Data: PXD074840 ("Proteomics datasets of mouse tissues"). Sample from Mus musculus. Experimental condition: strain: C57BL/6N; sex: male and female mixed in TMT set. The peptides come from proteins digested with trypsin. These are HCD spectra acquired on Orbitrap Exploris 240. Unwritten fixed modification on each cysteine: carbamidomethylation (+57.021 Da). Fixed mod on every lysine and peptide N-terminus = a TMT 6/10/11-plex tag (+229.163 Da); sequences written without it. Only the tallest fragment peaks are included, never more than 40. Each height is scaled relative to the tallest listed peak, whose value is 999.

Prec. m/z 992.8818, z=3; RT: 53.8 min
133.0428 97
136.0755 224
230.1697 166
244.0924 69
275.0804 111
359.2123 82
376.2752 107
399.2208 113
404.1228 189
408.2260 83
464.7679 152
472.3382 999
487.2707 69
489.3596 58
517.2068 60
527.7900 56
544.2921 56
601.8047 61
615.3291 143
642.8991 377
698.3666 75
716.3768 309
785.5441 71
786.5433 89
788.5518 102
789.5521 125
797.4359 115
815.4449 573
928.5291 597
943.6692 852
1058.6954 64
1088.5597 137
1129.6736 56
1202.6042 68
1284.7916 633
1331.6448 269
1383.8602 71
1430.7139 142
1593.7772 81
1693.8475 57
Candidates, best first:
- EQGATVLCGGEVYVPEDPKLK (confidence 0.99)
Modified residues: only the fixed ones | Chemical formula: C124[13C]12H221N28[15N]3O40S | Error: -0.4 ppm | Matched intensity: 87% | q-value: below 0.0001 | From protein: 4-trimethylaminobutyraldehyde dehydrogenase (Aldh9a1, Q9JLJ2) | Observed mass: 2975.624 Da
Assigned peaks: 472.34 -> y4++ | 943.67 -> y4+ | 1284.79 -> y7+ | 928.53 -> b7+ | 815.44 -> b6+ | 642.90 -> y7++ | 716.38 -> b5+ | 1331.64 -> b11+ | 136.08 -> immonium Y | 404.12 -> int. CGGE | 230.17 -> tag ion | 615.33 -> b4+ | 1430.71 -> b12+ | 1088.56 -> b8+ | 797.44 -> b6-H2O+ | 275.08 -> int. CGG | 376.28 -> y1+ | 133.04 -> immonium C(cam) | 359.21 -> b1+ | 1593.78 -> b13+ | 698.37 -> b5-H2O+ | 1383.86 -> y8+ | 244.09 -> int. GGE | 487.27 -> b2+ | 1202.60 -> b10+ | 1058.70 -> y5+ | 489.36 -> y2+ | 544.29 -> b3+